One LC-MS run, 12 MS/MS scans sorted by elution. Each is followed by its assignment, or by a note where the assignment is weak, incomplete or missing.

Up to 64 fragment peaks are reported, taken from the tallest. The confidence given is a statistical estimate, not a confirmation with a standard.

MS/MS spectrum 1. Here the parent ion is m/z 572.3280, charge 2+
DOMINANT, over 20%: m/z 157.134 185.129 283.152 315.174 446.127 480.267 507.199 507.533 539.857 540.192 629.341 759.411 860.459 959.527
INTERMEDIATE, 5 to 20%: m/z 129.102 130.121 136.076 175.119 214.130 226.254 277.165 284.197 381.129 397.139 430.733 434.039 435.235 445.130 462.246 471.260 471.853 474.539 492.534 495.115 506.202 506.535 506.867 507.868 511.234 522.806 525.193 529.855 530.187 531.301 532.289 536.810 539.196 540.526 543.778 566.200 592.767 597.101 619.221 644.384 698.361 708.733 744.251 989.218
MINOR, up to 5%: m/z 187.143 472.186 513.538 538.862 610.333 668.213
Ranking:
- AIVTDLNNKR (confidence 0.99)
Fragment ions: 157.134 a2; 175.119 y1; 185.129 b2; 284.197 b3; 430.733 y7++; 471.260 y8-H2O++; 480.267 y8++; 531.301 y4; 536.810 y9++; 644.384 y5; 759.411 y6; 860.459 y7; 959.527 y8

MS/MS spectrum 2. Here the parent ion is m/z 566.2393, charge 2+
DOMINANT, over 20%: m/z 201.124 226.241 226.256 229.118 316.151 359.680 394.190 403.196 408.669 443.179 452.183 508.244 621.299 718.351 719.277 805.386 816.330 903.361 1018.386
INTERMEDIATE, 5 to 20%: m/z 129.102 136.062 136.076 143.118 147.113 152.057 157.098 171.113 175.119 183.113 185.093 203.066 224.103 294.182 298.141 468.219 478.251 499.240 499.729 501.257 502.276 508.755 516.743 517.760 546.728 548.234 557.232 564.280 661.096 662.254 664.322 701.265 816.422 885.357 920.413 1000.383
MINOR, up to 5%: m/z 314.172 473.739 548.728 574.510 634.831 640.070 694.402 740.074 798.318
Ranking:
- LDSPGSNS(+79.97)FK (confidence 0.80)
- LDSPGS(+79.97)NSFK (confidence 0.20)
Fragment ions, assuming the first: 129.102 y1-H2O; 147.113 y1; 157.098 internal-SP-CO; 185.093 internal-SP; 201.124 a2; 203.066 internal-DS; 229.118 b2; 294.182 y2; 298.141 b3-H2O; 316.151 b3; 359.680 y7-H3PO4++; 403.196 y8-H3PO4++; 408.669 y7++; 443.179 y8-H2O++; 452.183 y8++; 557.232 precursor-H2O++; 564.280 y5-H3PO4; 621.299 y6-H3PO4; 662.254 y5; 701.265 y6-H2O; 718.351 y7-H3PO4; 719.277 y6; 798.318 y7-H2O; 805.386 y8-H3PO4; 816.330 y7; 885.357 y8-H2O; 903.361 y8; 920.413 y9-H3PO4; 1000.383 y9-H2O; 1018.386 y9

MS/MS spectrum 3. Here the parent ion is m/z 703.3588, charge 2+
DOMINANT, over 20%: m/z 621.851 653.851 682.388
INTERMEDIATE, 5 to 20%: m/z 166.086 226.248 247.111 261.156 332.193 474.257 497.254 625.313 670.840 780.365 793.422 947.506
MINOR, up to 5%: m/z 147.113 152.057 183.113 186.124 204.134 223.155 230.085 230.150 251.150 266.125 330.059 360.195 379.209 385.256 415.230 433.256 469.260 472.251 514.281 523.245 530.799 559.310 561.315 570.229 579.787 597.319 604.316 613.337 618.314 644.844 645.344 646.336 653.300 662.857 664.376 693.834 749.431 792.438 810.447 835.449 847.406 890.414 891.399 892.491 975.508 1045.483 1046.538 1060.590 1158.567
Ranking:
- ISETKPPTS(+79.97)PLR (confidence 0.75)
- ISETKPPT(+79.97)SPLR (confidence 0.15)
Fragment ions, assuming the first: 183.113 b2-H2O; 385.256 y3; 559.310 b5; 653.300 y5; 749.431 y7-H3PO4; 847.406 y7; 975.508 y8

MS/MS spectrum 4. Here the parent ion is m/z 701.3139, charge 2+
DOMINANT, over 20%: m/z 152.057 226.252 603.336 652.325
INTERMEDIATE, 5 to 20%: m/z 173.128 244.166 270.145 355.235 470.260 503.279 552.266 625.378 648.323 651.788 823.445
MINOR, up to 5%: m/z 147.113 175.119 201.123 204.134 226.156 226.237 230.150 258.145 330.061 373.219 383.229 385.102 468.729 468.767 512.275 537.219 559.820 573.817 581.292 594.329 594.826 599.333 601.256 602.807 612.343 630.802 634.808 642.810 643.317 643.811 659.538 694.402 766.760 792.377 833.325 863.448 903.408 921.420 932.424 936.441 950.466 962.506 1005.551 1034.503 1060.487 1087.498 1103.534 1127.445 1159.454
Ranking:
- SIS(+79.97)IES(+79.97)PRQPK (confidence 0.99)
Fragment ions: 147.113 y1; 173.128 a2; 201.123 b2; 226.156 y2-H2O; 244.166 y2; 270.145 b3-H3PO4; 383.229 b4-H3PO4; 468.767 y8-H3PO4++; 512.275 b5-H3PO4; 552.266 y9-H3PO4++; 601.256 y9++; 625.378 y5; 652.325 precursor-H3PO4++; 694.402 y6-H3PO4; 792.377 y6; 823.445 y7-H3PO4; 903.408 y7-H2O; 921.420 y7; 932.424 b8-H3PO4; 1034.503 y8; 1060.487 b9-H3PO4; 1103.534 y9-H3PO4

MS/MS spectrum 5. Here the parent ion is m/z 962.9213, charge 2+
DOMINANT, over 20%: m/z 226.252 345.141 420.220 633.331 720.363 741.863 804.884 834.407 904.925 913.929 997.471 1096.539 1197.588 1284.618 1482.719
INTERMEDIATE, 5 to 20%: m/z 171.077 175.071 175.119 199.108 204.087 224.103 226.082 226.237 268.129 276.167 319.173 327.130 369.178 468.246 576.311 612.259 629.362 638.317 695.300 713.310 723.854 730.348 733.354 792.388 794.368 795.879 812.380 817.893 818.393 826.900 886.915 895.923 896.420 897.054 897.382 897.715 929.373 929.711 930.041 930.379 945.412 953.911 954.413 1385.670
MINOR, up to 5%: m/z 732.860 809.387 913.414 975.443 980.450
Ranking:
- SSS(+79.97)TPTSTVYNSGGVTGSR (confidence 0.65)
- SSST(+79.97)PTSTVYNSGGVTGSR (confidence 0.20)
- S(+79.97)SSTPTSTVYNSGGVTGSR (confidence 0.05)
- SS(+79.97)STPTSTVYNSGGVTGSR (confidence 0.05)
Fragment ions, assuming the first: 175.071 b2; 175.119 y1; 199.108 internal-TP; 319.173 y3; 345.141 b4-H3PO4; 420.220 y4; 576.311 y6; 633.331 y7; 720.363 y8; 732.860 y15-H2O++; 733.354 y15-NH3++; 741.863 y15++; 792.388 y16++; 826.900 y17-H3PO4++; 834.407 y9; 913.929 precursor-H3PO4++; 953.911 precursor-H2O++; 954.413 precursor-NH3++; 980.450 y10-NH3; 997.471 y10; 1096.539 y11; 1197.588 y12; 1284.618 y13; 1385.670 y14; 1482.719 y15

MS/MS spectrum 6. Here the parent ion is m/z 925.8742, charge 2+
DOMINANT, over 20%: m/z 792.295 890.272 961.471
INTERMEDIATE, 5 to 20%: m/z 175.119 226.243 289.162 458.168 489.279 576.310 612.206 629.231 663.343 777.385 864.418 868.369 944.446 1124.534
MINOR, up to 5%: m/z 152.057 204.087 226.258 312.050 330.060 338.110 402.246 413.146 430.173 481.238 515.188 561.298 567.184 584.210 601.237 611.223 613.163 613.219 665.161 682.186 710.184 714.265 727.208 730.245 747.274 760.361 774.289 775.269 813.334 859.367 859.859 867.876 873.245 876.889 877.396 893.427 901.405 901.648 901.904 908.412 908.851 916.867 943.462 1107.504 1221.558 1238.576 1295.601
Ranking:
- (-17.03)-QYS(+79.97)NGNYPSNSSSLNR (confidence 0.99)
Fragment ions: 175.119 y1; 289.162 y2; 402.246 y3; 458.168 b4-H3PO4; 481.238 y9++; 489.279 y4; 515.188 b5-H3PO4; 576.310 y5; 613.163 b5; 629.231 b6-H3PO4; 663.343 y6; 710.184 b6-NH3; 727.208 b6; 760.361 y7-NH3; 777.385 y7; 792.295 b7-H3PO4; 864.418 y8; 873.245 b7-NH3; 876.889 precursor-H3PO4++; 877.396 precursor-H3PO4++ isotope; 890.272 b7; 916.867 precursor-H2O++; 943.462 y9-H2O; 944.446 y9-NH3; 961.471 y9; 1107.504 y10-NH3; 1124.534 y10; 1221.558 y11-NH3; 1238.576 y11; 1295.601 y12

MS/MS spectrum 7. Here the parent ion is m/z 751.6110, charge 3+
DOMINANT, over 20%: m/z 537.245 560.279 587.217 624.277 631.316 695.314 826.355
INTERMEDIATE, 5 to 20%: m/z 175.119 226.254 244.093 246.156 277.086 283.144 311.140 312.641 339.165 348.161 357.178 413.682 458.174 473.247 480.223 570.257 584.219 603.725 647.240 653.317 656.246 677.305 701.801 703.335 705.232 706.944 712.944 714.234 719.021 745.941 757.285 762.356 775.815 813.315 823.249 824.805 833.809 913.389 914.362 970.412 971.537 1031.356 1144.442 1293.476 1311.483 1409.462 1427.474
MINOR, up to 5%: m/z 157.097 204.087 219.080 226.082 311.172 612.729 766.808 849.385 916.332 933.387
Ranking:
- FYM(+15.99)EPETS(+79.97)DSGSMASGSM(+15.99)AR (confidence 0.50)
- FYM(+15.99)EPETSDS(+79.97)GSMASGSM(+15.99)AR (confidence 0.45)
Fragment ions, assuming the first: 175.119 y1; 219.080 internal-SM; 246.156 y2; 277.086 internal-M(+15.99)E; 283.144 a2; 311.140 b2; 312.641 y6++; 348.161 y7++; 413.682 y8++; 458.174 b3; 473.247 y5-CH4SO; 480.223 y4; 537.245 y5; 560.279 y6-CH4SO; 587.217 b4; 624.277 y6; 631.316 y7-CH4SO; 677.305 y7-H2O; 695.314 y7; 745.941 precursor-NH3+++; 762.356 y8-CH4SO; 813.315 b6; 824.805 y16-H2O++; 826.355 y8; 833.809 y16++; 849.385 y9-CH4SO; 913.389 y9; 914.362 b7; 970.412 y10; 1409.462 b12-H2O; 1427.474 b12

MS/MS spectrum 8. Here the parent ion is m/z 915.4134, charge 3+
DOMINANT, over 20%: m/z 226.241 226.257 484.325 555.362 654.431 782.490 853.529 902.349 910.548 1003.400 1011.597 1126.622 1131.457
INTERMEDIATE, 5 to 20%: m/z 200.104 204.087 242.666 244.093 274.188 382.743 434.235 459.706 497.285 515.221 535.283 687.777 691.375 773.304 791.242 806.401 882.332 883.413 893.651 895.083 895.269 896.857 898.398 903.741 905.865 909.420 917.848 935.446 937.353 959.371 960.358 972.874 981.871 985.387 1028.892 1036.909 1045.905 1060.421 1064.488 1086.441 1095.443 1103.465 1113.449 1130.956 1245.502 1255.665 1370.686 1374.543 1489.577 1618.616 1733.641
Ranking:
- ENRDEEETGANEDEDTGAQVAPIVR (confidence 0.99)
Fragment ions: 200.104 internal-AQ; 242.666 y4++; 244.093 b2; 274.188 y2; 484.325 y4; 515.221 b4; 555.362 y5; 654.431 y6; 687.777 b12++; 773.304 b6; 782.490 y7; 853.529 y8; 902.349 b7; 910.548 y9; 917.848 b16++; 937.353 b17-H2O++; 972.874 b18-H2O++; 981.871 b18++; 985.387 b8-H2O; 1003.400 b8; 1011.597 y10; 1036.909 b19-H2O++; 1045.905 b19++; 1060.421 b9; 1086.441 b20-H2O++; 1095.443 b20++; 1103.465 a10; 1113.449 b10-H2O; 1126.622 y11; 1130.956 b21++; 1131.457 b10; 1245.502 b11; 1255.665 y12; 1370.686 y13; 1374.543 b12; 1489.577 b13; 1618.616 b14; 1733.641 b15

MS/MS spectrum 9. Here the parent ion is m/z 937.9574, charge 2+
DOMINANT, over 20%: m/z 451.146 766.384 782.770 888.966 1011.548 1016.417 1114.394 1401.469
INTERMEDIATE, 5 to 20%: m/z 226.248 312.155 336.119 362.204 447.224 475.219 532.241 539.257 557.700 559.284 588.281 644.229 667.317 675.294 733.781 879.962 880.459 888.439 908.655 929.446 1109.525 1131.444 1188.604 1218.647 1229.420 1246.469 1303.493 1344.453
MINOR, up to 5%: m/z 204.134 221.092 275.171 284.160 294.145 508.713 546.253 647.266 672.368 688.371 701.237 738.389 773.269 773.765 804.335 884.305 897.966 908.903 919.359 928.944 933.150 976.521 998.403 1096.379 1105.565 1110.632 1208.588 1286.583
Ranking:
- VGGSTHQVPIEIGS(+79.97)TQGK (confidence 0.60)
- VGGSTHQVPIEIGST(+79.97)QGK (confidence 0.30)
Fragment ions, assuming the first: 204.134 y2; 539.257 b6; 559.284 y6-H3PO4; 667.317 b7; 672.368 y7-H3PO4; 688.371 y13-H3PO4++; 738.389 a8; 766.384 b8; 888.966 precursor-H3PO4++; 928.944 precursor-H2O++; 929.446 precursor-NH3++; 976.521 b10; 1011.548 y10-H3PO4; 1105.565 b11; 1109.525 y10; 1208.588 y11; 1218.647 b12

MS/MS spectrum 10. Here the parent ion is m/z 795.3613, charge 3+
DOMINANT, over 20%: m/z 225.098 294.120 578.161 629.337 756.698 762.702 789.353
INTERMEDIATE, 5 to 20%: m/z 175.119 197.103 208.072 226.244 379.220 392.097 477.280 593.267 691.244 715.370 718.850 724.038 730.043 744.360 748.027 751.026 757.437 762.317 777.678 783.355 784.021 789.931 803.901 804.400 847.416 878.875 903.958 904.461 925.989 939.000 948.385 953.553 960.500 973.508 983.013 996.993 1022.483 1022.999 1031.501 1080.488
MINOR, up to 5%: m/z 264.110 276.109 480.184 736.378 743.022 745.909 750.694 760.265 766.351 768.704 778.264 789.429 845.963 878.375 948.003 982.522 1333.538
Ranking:
- SHS(+79.97)GELSGLSQTS(+79.97)PVKPGSVNR (confidence 0.65)
- SHS(+79.97)GELSGLSQT(+79.97)SPVKPGSVNR (confidence 0.15)
- SHS(+79.97)GELSGLS(+79.97)QTSPVKPGSVNR (confidence 0.15)
Fragment ions, assuming the first: 175.119 y1; 197.103 a2; 225.098 b2; 294.120 b3-H3PO4; 379.220 y7++; 392.097 b3; 477.280 y9++; 480.184 b5-H3PO4; 578.161 b5; 593.267 b6-H3PO4; 629.337 y6; 691.244 b6; 718.850 y13++; 757.437 y7; 760.265 b7-H2O; 762.702 precursor-H3PO4+++; 766.351 y21+++; 789.353 precursor-H2O+++; 803.901 y15++; 804.400 y15++ isotope; 847.416 y16++; 878.375 b16++; 878.875 b16++ isotope; 903.958 y17++; 904.461 y17++ isotope; 948.003 y19-H3PO4++; 948.385 b9; 953.553 y9; 996.993 y19++; 1031.501 y20-H3PO4++; 1080.488 y20++; 1333.538 b13-H3PO4

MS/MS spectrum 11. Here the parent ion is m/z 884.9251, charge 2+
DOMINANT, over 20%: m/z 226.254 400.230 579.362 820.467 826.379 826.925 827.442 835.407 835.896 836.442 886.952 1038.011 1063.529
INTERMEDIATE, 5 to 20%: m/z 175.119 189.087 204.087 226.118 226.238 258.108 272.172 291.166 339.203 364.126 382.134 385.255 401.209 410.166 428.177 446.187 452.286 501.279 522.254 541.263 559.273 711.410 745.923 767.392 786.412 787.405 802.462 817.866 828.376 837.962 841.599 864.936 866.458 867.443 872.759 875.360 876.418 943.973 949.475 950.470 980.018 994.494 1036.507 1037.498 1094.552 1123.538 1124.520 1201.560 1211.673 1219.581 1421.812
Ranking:
- LPQLSS(+79.97)PTSETSGIGSK (confidence 0.60)
- LPQLS(+79.97)SPTSETSGIGSK (confidence 0.25)
Fragment ions, assuming the first: 291.166 y3; 339.203 b3; 452.286 b4; 828.376 y16++; 876.418 precursor-NH3++; 1063.529 y11; 1219.581 y13-H3PO4

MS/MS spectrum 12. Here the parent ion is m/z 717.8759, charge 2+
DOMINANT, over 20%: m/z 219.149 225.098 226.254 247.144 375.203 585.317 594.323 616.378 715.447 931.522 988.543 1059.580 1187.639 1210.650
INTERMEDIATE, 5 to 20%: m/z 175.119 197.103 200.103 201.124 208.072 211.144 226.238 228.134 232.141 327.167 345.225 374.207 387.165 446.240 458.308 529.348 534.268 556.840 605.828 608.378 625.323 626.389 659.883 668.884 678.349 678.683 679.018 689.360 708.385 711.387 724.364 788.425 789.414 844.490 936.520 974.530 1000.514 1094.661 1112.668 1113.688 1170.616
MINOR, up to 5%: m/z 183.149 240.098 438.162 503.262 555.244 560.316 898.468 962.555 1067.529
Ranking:
- SHPLYIPLS(+79.97)SLK (confidence 0.45)
- SHPLYIPLSS(+79.97)LK (confidence 0.45)
Fragment ions, assuming the first: 197.103 a2; 225.098 b2; 374.207 internal-PLY; 556.840 y10-H3PO4++; 605.828 y10++; 626.389 y6-H3PO4; 668.884 precursor-H3PO4++; 711.387 b6; 724.364 y6; 1000.514 y8; 1112.668 y10-H3PO4; 1210.650 y10
Apparently also in the isolation window: FVQAGSEVSALLGR (2+), giving 175.119 y1; 232.141 y2; 247.144 b2; 345.225 y3; 375.203 b3; 446.240 b4; 458.308 y4; 503.262 b5; 529.348 y5; 616.378 y6; 715.447 y7; 844.490 y8; 931.522 y9; 988.543 y10; 1059.580 y11; 1187.639 y12

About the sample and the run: Organism: Arabidopsis thaliana. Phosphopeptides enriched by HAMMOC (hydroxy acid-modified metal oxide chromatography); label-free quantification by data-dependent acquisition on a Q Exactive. Sample details: strain: Col-0; genotype: wild type; material: shoot; treatment: abscisic acid (ABA); dose: 50 µM; time: 90 min; extract: phosphopeptide enrichment (HAMMOC). Enzymatic digestion was performed using trypsin. Measured on Q Exactive (HCD).